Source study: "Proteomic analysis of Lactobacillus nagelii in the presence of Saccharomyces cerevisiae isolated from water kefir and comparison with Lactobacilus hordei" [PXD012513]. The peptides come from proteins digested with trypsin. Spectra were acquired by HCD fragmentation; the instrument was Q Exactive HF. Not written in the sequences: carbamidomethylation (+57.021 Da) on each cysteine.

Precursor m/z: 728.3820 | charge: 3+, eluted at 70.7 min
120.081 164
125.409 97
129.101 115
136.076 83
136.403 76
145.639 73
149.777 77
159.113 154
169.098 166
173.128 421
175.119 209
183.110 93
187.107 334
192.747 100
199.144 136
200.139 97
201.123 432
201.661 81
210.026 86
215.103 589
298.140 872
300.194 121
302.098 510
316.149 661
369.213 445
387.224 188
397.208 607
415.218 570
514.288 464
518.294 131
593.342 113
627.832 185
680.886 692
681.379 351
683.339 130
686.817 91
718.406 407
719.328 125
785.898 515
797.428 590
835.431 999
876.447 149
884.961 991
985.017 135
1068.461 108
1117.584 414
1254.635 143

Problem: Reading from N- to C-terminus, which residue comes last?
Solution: It is arginine (R).

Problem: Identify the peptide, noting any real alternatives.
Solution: VDTVVVSTQHADNVSLETIR
Probability correct: 0.99
Runners-up: -

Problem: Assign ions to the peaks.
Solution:
TV-CO internal: 173.13
y1+: 175.12
a2+: 187.11
VV internal: 199.14
TV internal: 201.12
b2+: 215.10
b3-H2O+: 298.14
TVV internal: 300.19
b3+: 316.15
a4+: 387.22
b4-H2O+: 397.21
b4+: 415.22
b5+: 514.29
y4+: 518.29
y11++: 627.83
y12-NH3++: 683.34
y6+: 718.41
y14++: 785.90
y15++: 835.43
y16-NH3++: 876.45
y16++: 884.96
y18++: 985.02
y10+: 1117.58
y11+: 1254.64

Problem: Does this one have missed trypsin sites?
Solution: Zero missed sites.

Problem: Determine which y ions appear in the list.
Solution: y1, y4, y6, y10, y11, y14, y15, y16 and y18.

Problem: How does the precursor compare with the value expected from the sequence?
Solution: Using the theoretical m/z of 728.3816, one obtains an error of +0.5 ppm.